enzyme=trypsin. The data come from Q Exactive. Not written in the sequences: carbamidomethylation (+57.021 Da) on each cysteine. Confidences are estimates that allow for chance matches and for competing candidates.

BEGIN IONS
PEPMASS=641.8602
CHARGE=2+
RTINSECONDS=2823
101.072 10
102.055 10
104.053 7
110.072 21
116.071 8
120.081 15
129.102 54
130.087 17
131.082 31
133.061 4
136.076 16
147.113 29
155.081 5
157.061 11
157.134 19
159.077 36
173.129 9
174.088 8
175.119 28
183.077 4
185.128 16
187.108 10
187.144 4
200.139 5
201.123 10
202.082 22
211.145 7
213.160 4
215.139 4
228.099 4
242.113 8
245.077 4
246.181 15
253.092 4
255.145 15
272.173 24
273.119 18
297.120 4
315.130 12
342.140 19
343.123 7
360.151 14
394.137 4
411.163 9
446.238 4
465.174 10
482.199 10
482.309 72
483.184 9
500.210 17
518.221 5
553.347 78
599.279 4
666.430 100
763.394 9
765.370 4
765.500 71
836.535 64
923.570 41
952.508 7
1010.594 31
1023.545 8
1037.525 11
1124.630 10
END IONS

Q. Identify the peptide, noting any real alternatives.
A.
#1 SANSSAVLAPLPR | near certain, 99%

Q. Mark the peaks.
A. a2 (131.082) | LA-CO internal (157.134) | b2 (159.077) | NS-CO internal (174.088) | y1 (175.119) | LA internal (185.128) | NS internal (202.082) | PL internal (211.145) | VL internal (213.160) | y2-NH3 (255.145) | y2 (272.173) | b3 (273.119) | b4-H2O (342.140) | b4-NH3 (343.123) | b4 (360.151) | y4 (482.309) | b6-H2O (500.210) | b6 (518.221) | y5 (553.347) | b7-H2O (599.279) | y6 (666.430) | y7 (765.500) | y8 (836.535) | y9 (923.570) | y10 (1010.594)

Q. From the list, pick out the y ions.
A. y1, y2, y4, y5, y6, y7, y8, y9 and y10.

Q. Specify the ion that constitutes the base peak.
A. The ion at m/z 666.430 is y6, corresponding to the last 6 residues (LAPLPR), charge 1+.

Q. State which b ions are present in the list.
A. b2, b3, b4 and b6.